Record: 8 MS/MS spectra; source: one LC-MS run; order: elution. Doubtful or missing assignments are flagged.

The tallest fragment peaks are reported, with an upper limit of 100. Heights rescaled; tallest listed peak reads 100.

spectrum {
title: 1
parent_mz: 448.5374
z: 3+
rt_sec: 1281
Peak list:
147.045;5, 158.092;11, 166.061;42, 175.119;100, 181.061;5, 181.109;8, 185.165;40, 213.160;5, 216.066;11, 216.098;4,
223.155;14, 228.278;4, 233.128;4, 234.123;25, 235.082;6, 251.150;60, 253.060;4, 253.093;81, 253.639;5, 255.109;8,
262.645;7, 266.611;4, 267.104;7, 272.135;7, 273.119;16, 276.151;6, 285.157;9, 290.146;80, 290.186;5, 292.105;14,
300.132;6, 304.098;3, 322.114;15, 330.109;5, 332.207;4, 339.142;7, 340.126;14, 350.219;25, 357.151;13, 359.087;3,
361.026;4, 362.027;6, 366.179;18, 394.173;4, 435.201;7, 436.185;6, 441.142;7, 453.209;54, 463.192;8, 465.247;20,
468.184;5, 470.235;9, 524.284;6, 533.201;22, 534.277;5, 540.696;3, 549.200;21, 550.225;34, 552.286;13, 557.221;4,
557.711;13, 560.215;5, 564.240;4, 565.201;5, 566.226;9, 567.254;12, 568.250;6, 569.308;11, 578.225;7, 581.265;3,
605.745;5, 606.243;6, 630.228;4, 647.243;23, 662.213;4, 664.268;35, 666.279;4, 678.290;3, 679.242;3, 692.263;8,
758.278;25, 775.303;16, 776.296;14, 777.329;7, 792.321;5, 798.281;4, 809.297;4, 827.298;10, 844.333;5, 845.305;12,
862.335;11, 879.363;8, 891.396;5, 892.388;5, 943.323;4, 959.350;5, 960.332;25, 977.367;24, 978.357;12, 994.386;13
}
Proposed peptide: VIHDSQNN[Ammonia-loss]YDR (0.50); or VIHDSQN[Ammonia-loss]NYDR (0.25)
Fragment assignments for the first candidate: 175.119 = y1 | 290.146 = y2 | 453.209 = y3 | 550.225 = y4 | 664.268 = y5 | 792.321 = y6 | 879.363 = y7 | 994.386 = y8 | 566.226 = y9(2+) | 213.160 = b2 | 350.219 = b3 | 465.247 = b4 | 233.128 = b4(2+) | 891.396 = b8 | 158.092 = y1-NH3 | 272.135 = y2-H2O | 273.119 = y2-NH3 | 435.201 = y3-H2O | 436.185 = y3-NH3 | 533.201 = y4-NH3 | 266.611 = y4-H2O(2+) | 267.104 = y4-NH3(2+) | 647.243 = y5-NH3 | 775.303 = y6-NH3 | 862.335 = y7-NH3 | 977.367 = y8-NH3 | 557.221 = y9-H2O(2+) | 557.711 = y9-NH3(2+) | 332.207 = b3-H2O | 185.165 = a2 | 216.098 = int. SQ | 223.155 = int. IH-CO | 251.150 = int. IH | 253.093 = int. HD | 322.114 = int. HDS-H2O | 340.126 = int. HDS | 366.179 = int. IHD | 468.184 = int. HDSQ

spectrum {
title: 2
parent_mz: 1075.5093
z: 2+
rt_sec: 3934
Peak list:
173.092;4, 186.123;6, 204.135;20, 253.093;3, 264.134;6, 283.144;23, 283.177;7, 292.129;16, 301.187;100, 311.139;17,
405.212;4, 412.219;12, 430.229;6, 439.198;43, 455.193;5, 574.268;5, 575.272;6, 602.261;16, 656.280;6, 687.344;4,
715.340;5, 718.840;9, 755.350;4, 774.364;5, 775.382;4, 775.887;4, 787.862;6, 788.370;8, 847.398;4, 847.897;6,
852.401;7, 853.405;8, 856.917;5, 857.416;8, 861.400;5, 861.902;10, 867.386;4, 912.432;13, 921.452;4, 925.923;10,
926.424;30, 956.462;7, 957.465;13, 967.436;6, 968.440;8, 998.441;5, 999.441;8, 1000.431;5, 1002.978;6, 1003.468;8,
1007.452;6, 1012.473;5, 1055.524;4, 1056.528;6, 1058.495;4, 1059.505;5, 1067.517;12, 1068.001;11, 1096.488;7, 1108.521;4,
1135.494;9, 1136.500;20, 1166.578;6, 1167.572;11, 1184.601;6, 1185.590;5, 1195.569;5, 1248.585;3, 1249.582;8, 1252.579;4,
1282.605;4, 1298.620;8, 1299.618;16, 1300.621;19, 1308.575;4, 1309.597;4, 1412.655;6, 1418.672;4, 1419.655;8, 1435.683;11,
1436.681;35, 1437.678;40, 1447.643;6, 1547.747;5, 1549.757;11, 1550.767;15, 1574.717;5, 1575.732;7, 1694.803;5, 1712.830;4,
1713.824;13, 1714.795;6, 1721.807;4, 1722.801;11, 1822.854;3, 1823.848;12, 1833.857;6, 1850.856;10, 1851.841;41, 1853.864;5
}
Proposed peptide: FYQYIHDQVGH[Carbamidomethyl]GAFEPGK (0.70)
Fragment assignments: 204.135 = y2 | 301.187 = y3 | 430.229 = y4 | 956.462 = y9 | 1055.524 = y10 | 1298.620 = y12 | 1435.683 = y13 | 311.139 = b2 | 439.198 = b3 | 602.261 = b4 | 715.340 = b5 | 852.401 = b6 | 967.436 = b7 | 186.123 = y2-H2O | 283.177 = y3-H2O | 412.219 = y4-H2O | 687.344 = y7-H2O | 1166.578 = y11-NH3 | 1694.803 = y15-NH3 | 847.398 = y15-H2O(2+) | 847.897 = y15-NH3(2+) | 1822.854 = y16-NH3 | 283.144 = a2 | 574.268 = a4 | 405.212 = int. QYI | 455.193 = int. YQY

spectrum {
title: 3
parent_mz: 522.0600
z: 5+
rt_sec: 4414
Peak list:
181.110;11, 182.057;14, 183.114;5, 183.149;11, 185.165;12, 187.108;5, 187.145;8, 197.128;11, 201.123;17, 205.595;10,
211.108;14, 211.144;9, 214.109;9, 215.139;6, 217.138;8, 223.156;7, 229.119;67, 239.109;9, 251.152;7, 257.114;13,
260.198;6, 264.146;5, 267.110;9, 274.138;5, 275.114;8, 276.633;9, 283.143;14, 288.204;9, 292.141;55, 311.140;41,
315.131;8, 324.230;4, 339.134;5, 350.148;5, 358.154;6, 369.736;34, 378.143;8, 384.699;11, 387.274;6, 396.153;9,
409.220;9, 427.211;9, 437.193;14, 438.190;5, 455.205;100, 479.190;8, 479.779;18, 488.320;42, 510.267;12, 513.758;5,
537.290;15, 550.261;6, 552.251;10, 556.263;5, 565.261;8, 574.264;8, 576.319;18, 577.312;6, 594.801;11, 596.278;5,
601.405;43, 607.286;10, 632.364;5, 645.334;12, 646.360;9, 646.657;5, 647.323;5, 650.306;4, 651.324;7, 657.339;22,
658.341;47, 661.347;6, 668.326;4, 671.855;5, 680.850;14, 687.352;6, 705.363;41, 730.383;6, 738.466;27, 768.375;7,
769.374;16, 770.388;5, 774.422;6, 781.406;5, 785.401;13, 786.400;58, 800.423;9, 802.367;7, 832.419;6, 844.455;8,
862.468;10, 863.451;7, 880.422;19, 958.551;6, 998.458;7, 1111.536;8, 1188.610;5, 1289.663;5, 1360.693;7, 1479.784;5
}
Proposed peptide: [Delta:H(2)C(2)]-HQYPVEEHTVATDDGYHLTVLR (0.85)
Fragment assignments: 288.204 = y2 | 387.274 = y3 | 488.320 = y4 | 601.405 = y5 | 738.466 = y6 | 369.736 = y6(2+) | 958.551 = y8 | 479.779 = y8(2+) | 537.290 = y9(2+) | 1188.610 = y10 | 594.801 = y10(2+) | 1289.663 = y11 | 645.334 = y11(2+) | 1360.693 = y12 | 680.850 = y12(2+) | 730.383 = y13(2+) | 292.141 = b2 | 455.205 = b3 | 552.251 = b4 | 276.633 = b4(2+) | 651.324 = b5 | 574.264 = b9(2+) | 275.114 = b2-NH3 | 437.193 = b3-H2O | 565.261 = b9-H2O(2+) | 650.306 = b11-H2O(2+) | 264.146 = a2 | 427.211 = a3 | 358.154 = int. GYH | 378.143 = int. EEH-H2O | 396.153 = int. EEH | 409.220 = int. HTVA

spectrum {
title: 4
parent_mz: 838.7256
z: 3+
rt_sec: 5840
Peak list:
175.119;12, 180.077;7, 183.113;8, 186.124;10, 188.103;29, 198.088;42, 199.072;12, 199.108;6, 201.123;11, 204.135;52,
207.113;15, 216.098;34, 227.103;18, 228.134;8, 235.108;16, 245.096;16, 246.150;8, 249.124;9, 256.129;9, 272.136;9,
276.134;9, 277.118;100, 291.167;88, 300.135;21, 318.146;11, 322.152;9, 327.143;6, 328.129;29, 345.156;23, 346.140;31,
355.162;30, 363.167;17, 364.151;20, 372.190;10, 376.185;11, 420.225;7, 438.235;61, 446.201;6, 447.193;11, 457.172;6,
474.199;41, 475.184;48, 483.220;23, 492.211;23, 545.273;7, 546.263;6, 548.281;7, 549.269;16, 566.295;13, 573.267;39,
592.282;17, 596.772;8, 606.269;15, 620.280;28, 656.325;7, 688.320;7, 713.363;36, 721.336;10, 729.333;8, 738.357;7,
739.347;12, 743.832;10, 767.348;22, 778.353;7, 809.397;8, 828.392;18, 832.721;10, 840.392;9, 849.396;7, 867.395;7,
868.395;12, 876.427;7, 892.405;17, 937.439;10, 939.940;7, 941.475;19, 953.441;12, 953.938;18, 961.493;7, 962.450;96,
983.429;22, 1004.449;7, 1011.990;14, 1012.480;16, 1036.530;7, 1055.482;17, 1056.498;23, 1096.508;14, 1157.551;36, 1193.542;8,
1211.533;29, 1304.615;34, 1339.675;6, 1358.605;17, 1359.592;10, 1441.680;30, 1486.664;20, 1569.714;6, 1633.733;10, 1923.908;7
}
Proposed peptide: unidentified

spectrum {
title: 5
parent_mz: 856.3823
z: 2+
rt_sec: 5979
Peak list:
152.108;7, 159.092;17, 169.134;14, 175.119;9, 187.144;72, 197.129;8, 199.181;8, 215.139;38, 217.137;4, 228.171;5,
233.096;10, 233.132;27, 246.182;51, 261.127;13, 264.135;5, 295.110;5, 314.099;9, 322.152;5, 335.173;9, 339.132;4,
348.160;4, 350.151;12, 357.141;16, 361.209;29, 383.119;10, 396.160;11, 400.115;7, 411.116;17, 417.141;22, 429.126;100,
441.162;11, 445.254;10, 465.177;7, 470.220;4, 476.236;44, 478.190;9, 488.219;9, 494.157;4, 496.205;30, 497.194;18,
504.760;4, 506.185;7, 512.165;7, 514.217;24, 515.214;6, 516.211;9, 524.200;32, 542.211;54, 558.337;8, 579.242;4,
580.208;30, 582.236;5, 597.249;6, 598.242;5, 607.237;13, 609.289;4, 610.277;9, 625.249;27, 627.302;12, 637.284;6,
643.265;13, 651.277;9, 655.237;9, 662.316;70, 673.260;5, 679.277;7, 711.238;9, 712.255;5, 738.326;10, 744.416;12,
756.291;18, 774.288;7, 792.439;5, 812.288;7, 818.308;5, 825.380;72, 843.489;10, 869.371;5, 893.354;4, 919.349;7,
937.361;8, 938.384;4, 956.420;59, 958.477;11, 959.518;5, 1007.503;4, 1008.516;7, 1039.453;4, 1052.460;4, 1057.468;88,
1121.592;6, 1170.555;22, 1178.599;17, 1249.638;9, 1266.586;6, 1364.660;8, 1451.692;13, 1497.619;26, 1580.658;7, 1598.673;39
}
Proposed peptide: ITD[Dehydrated]DDLTMYWDDVK (0.30); or ITDDD[Dehydrated]LTMYWDDVK (0.30); or ITDD[Dehydrated]DLTMYWDDVK (0.30)
Fragment assignments for the first candidate: 246.182 = y2 | 361.209 = y3 | 476.236 = y4 | 662.316 = y5 | 825.380 = y6 | 956.420 = y7 | 1057.468 = y8 | 1170.555 = y9 | 1497.619 = y12 | 1598.673 = y13 | 215.139 = b2 | 542.211 = b5 | 228.171 = y2-H2O | 1039.453 = y8-H2O | 1580.658 = y13-H2O | 197.129 = b2-H2O | 524.200 = b5-H2O | 637.284 = b6-H2O | 738.326 = b7-H2O | 869.371 = b8-H2O | 187.144 = a2 | 514.217 = a5 | 233.096 = int. TM | 295.110 = int. MY | 314.099 = int. TD[Dehydrated]D | 350.151 = int. YW | 396.160 = int. TMY | 417.141 = int. WDD | 429.126 = int. TD[Dehydrated]DD | 441.162 = int. D[Dehydrated]DDL | 465.177 = int. YWD | 516.211 = int. WDDV | 580.208 = int. YWDD | 582.236 = int. TMYW | 159.092 = imm. W

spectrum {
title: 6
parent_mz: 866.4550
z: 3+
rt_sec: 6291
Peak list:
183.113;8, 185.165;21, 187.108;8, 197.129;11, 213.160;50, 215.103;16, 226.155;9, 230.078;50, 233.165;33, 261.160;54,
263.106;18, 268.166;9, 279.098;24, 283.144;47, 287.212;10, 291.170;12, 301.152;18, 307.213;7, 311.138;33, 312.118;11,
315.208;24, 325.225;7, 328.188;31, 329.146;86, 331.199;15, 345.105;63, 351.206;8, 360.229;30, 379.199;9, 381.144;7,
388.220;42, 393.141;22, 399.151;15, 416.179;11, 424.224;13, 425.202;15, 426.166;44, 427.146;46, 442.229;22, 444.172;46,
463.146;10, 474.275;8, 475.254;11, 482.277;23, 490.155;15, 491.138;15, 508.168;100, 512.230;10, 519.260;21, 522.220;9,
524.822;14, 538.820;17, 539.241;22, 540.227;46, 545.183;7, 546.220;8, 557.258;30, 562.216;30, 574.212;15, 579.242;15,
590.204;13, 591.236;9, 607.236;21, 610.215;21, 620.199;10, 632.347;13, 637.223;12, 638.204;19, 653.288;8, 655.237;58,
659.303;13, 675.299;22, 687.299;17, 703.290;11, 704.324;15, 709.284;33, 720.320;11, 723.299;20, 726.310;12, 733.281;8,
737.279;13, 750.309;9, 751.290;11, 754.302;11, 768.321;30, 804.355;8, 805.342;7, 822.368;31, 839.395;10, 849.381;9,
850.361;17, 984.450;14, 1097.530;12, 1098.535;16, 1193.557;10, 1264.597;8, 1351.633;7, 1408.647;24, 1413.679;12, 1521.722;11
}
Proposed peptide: KPVALLM[Oxidation]HGLLGSADDW[Dioxidation]LLMGPSK (0.35)
Fragment assignments: 331.199 = y3 | 388.220 = y4 | 519.260 = y5 | 632.347 = y6 | 1193.557 = y10 | 1264.597 = y11 | 1351.633 = y12 | 1408.647 = y13 | 1521.722 = y14 | 226.155 = b2 | 325.225 = b3 | 482.277 = b9(2+) | 538.820 = b10(2+) | 307.213 = b3-H2O

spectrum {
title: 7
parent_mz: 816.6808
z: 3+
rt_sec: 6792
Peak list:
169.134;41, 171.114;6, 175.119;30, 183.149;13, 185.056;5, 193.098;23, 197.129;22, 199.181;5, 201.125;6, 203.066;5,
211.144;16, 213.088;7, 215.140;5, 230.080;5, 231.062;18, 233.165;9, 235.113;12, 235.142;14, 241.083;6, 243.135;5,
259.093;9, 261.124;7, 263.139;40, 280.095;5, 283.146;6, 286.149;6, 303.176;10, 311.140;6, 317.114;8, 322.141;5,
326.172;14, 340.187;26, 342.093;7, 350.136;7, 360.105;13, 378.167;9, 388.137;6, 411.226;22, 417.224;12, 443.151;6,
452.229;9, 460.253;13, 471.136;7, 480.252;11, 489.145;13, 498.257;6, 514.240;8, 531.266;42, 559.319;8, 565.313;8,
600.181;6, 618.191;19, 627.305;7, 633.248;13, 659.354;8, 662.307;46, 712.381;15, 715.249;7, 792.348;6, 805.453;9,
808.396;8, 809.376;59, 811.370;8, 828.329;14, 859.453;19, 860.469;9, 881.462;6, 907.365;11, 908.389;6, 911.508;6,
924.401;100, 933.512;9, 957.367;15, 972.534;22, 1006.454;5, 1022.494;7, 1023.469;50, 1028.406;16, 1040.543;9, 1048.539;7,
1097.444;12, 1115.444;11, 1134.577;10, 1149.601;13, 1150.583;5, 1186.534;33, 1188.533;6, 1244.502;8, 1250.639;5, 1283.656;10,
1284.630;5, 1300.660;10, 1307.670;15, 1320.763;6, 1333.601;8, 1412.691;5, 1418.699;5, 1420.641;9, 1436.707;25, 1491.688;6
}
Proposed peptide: N[Deamidated]DEEEPLEASFYVDFMNNQR (0.99)
Fragment assignments: 175.119 = y1 | 303.176 = y2 | 417.224 = y3 | 531.266 = y4 | 662.307 = y5 | 809.376 = y6 | 924.401 = y7 | 1023.469 = y8 | 1186.534 = y9 | 1333.601 = y10 | 1420.641 = y11 | 1491.688 = y12 | 231.062 = b2 | 360.105 = b3 | 489.145 = b4 | 618.191 = b5 | 715.249 = b6 | 828.329 = b7 | 957.367 = b8 | 1028.406 = b9 | 1115.444 = b10 | 286.149 = y2-NH3 | 514.240 = y4-NH3 | 792.348 = y6-NH3 | 907.365 = y7-NH3 | 1006.454 = y8-NH3 | 342.093 = b3-H2O | 471.136 = b4-H2O | 600.181 = b5-H2O | 1244.502 = b11-H2O | 203.066 = a2 | 183.149 = int. PL-CO | 211.144 = int. PL | 215.140 = int. LE-CO | 241.083 = int. EE-H2O | 243.135 = int. LE | 259.093 = int. EE | 263.139 = int. YV | 283.146 = int. FY-CO | 311.140 = int. FY | 340.187 = int. EPL | 378.167 = int. YVD | 388.137 = int. EEE | 411.226 = int. PLEA | 498.257 = int. PLEAS

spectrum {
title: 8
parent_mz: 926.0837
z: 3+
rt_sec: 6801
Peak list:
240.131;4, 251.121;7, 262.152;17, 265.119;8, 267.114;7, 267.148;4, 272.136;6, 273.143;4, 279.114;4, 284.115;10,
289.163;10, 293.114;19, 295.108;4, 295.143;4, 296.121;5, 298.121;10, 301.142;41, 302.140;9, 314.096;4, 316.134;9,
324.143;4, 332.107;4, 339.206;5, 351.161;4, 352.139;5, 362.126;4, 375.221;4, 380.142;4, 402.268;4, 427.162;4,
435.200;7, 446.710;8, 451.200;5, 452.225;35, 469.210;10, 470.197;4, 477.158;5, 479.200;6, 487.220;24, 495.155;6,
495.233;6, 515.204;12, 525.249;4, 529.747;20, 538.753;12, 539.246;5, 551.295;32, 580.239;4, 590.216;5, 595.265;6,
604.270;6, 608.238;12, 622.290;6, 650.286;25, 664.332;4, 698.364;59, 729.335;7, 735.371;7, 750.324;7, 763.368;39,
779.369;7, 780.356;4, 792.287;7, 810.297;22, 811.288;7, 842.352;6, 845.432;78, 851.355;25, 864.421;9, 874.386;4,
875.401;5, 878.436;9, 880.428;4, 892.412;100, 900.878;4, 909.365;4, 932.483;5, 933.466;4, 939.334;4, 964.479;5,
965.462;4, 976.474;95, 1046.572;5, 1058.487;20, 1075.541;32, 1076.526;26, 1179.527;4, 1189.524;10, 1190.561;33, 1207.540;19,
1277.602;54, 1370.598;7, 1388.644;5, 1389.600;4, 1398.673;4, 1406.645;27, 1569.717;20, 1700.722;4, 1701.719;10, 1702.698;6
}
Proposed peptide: [Delta:H(2)C(2)]-HHWYLEPSMYESDVMFFVYNR (0.60)
Fragment assignments: 289.163 = y2 | 452.225 = y3 | 551.295 = y4 | 698.364 = y5 | 845.432 = y6 | 976.474 = y7 | 1075.541 = y8 | 1190.561 = y9 | 1277.602 = y10 | 1406.645 = y11 | 1569.717 = y12 | 301.142 = b2 | 487.220 = b3 | 650.286 = b4 | 763.368 = b5 | 892.412 = b6 | 446.710 = b6(2+) | 495.233 = b7(2+) | 538.753 = b8(2+) | 1207.540 = b9 | 604.270 = b9(2+) | 1370.598 = b10 | 750.324 = b11(2+) | 1701.719 = b13 | 851.355 = b13(2+) | 272.136 = y2-NH3 | 435.200 = y3-NH3 | 1388.644 = y11-H2O | 469.210 = b3-H2O | 1058.487 = b8-H2O | 529.747 = b8-H2O(2+) | 1189.524 = b9-H2O | 595.265 = b9-H2O(2+) | 842.352 = b13-H2O(2+) | 273.143 = a2 | 622.290 = a4 | 735.371 = a5 | 864.421 = a6 | 265.119 = int. YE-CO | 267.148 = int. FF-CO | 293.114 = int. YE | 295.143 = int. FF | 298.121 = int. PSM-H2O | 316.134 = int. PSM | 332.107 = int. ESD | 479.200 = int. PSMY | 608.238 = int. PSMYE

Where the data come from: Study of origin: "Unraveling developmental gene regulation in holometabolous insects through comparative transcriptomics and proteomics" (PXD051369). The sample is from Bombyx mori. Cryo-milled whole animals lysed in LDS/DTT, short NuPAGE gel run, in-gel trypsin digestion, C18 StageTips; 50 cm C18 nanoLC, Orbitrap Exploris 480, positive mode, top-20 DDA; MaxQuant LFQ. Sample details: material: whole animal; time: egg, freshly laid (white); stage: egg. Enzymatic digestion was performed using trypsin. Setup: Orbitrap Exploris 480, HCD.